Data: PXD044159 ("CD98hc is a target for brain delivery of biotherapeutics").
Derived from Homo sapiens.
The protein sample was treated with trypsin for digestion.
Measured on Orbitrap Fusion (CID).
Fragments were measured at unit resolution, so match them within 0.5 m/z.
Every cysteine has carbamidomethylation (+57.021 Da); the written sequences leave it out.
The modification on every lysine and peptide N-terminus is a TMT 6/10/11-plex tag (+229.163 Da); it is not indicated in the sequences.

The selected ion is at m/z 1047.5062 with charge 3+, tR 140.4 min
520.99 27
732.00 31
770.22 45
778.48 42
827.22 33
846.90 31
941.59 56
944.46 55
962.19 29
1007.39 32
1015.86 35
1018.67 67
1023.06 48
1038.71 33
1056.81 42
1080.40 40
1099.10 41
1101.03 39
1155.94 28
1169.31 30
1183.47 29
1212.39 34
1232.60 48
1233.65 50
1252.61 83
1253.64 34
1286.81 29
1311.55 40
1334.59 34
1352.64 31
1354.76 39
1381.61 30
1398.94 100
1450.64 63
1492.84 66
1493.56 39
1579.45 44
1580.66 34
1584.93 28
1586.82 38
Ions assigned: 732.00 y6, 1233.65 y12, 1450.64 y14 +GC, 1579.45 y15 +E, 1101.03 y21^2+, 770.22 b5, 827.22 b6 +G, 1252.61 b10, 1018.67 b18^2+, 1155.94 b21^2+ +CGG, 1334.59 b24^2+ +VQ(deam)E, 1398.94 b25^2+ +E, 1253.64 b10 13C
First choice: LGQLEGLLQAHGDEGCGACGGVQ(deam)EELGR (less likely); LGQLEGLLQ(deam)AHGDEGCGACGGVQEELGR (less likely)
The doubt is over which residue is modified.
Precursor neutral mass: 3139.497 Da